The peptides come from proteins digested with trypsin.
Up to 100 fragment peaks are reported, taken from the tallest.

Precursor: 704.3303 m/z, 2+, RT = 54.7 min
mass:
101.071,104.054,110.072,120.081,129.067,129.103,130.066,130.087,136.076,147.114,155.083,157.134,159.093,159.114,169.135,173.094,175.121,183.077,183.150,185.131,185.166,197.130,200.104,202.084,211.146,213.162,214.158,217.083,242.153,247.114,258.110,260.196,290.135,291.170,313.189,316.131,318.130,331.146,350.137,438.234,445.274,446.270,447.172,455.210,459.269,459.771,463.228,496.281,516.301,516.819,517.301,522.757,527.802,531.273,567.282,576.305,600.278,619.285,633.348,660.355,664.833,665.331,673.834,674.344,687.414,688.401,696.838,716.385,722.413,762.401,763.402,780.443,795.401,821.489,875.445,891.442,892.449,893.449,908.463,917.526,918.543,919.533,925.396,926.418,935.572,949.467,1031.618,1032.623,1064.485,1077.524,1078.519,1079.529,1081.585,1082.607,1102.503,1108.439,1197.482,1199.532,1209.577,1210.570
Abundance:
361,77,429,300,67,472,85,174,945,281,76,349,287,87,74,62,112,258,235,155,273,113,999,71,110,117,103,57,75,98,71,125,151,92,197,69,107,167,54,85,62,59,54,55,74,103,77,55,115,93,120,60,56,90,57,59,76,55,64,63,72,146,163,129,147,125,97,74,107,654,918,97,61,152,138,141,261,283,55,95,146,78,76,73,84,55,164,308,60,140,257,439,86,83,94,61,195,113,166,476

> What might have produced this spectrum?
AQMWEPVYRPM, confident, 99%

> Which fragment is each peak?
| m/z | ion |
|---|---|
| 101.071 | Imm-Q |
| 104.054 | Imm-M |
| 136.076 | Imm-Y |
| 159.093 | Imm-W |
| 183.077 | b2-NH3 |
| 200.104 | b2 |
| 247.114 | y2 |
| 331.146 | b3 |
| 447.172 | MWE internal |
| 762.401 | y6 |
| 891.442 | y7 |
| 1077.524 | y8 |

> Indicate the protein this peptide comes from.
NAD-dependent malic enzyme, mitochondrial (MAE1, P36013), residues 645 to 655.

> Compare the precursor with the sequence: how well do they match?
The error is -1.0 ppm, given a calculated m/z of 704.3310.